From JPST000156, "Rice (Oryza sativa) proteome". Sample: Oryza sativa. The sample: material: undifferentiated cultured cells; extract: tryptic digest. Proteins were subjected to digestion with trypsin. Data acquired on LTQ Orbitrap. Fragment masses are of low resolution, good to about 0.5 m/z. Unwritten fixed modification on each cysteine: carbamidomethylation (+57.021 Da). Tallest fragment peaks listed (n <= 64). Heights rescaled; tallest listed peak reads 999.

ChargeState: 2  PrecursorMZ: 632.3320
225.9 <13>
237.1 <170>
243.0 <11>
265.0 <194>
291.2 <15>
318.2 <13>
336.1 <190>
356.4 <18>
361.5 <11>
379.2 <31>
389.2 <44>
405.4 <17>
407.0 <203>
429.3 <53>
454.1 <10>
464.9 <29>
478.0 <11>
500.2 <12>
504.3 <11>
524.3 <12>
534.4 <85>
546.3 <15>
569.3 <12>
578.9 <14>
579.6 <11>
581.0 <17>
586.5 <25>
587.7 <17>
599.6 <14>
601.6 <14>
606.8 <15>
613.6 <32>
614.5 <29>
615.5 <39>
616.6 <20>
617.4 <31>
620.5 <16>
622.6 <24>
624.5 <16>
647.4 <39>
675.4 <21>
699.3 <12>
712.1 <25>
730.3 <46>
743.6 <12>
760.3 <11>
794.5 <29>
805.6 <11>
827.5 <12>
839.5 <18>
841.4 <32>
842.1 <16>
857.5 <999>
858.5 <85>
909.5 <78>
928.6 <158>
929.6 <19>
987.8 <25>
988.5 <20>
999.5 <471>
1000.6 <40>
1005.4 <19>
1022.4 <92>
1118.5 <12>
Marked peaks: a(2) 237.1, b(2) 265.0, b(3) 336.1, a(4) 379.2, b(4)-H2O 389.2, b(4) 407.0, y(7)^2 429.3, y(8)^2 464.9, y(4) 534.4, b(6) 617.4, y(5) 647.4, b(7) 730.3, b(8)-H2O 841.4, y(7) 857.5, y(7) isotope 858.5, y(8) 928.6, y(8) isotope 929.6, y(9) 999.5, y(9) isotope 1000.6
Proposed peptides:
1) TYAAPLIEETR: 99%
Mass error: -1.0 ppm
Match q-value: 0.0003
Observed mass: 1262.649 Da